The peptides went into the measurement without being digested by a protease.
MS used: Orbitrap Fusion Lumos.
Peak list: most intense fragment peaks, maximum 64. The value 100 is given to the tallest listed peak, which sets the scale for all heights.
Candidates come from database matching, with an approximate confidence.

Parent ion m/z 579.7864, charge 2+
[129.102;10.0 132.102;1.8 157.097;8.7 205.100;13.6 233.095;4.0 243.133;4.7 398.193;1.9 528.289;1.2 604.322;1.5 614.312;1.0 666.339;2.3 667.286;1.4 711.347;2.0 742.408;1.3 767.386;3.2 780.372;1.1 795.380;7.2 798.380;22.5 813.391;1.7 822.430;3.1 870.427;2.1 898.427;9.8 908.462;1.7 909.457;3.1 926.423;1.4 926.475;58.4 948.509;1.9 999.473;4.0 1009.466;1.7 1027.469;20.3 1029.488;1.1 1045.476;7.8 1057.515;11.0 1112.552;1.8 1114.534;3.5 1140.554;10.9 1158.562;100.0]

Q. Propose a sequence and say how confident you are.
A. {"TMKSRYMEL": "99%"}

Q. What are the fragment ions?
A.
132.102	y1 +L
711.347	y5
798.380	y6 +S
926.475	y7 +K
1057.515	y8 +M
233.095	b2 +TM
604.322	b5 +KSR
767.386	b6 +Y
898.427	b7 +M
1027.469	b8 +E
243.133	y2-18
780.372	y6-18
908.462	y7-18
909.457	y7-17
1009.466	b8-18
205.100	a2
870.427	a7
999.473	a8
1158.562	p